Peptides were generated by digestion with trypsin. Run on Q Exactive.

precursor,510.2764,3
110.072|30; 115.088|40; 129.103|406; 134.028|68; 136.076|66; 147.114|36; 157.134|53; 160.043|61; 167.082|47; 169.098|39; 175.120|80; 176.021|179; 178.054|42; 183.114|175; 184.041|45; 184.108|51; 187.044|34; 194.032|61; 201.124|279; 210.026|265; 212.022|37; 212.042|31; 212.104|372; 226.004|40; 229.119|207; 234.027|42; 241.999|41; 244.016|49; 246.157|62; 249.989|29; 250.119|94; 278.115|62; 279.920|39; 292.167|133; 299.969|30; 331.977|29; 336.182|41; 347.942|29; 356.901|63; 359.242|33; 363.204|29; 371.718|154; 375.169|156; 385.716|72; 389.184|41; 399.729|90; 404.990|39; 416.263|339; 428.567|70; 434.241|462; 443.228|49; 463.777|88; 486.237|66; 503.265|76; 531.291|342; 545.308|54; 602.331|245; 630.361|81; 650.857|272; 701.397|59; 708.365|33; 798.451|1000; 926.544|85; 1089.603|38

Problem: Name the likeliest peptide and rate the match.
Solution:
* LDPNYKPAVDGLAR (confident)

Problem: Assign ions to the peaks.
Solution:
| m/z | ion |
|---|---|
| 175.120 | y1 |
| 246.157 | y2 |
| 359.242 | y3 |
| 416.263 | y4 |
| 531.291 | y5 |
| 630.361 | y6 |
| 701.397 | y7 |
| 798.451 | y8 |
| 399.729 | y8^2 |
| 926.544 | y9 |
| 463.777 | y9^2 |
| 1089.603 | y10 |
| 545.308 | y10^2 |
| 602.331 | y11^2 |
| 650.857 | y12^2 |
| 434.241 | y12^3 |
| 708.365 | y13^2 |
| 229.119 | b2 |
| 201.124 | a2 |
| 169.098 | internal-PA |
| 184.108 | internal-PN-CO |
| 212.104 | internal-PN |
| 250.119 | internal-NY-CO |
| 278.115 | internal-NY |
| 292.167 | internal-YK |
| 375.169 | internal-PNY |
| 503.265 | internal-PNYK |
| 136.076 | immonium Y |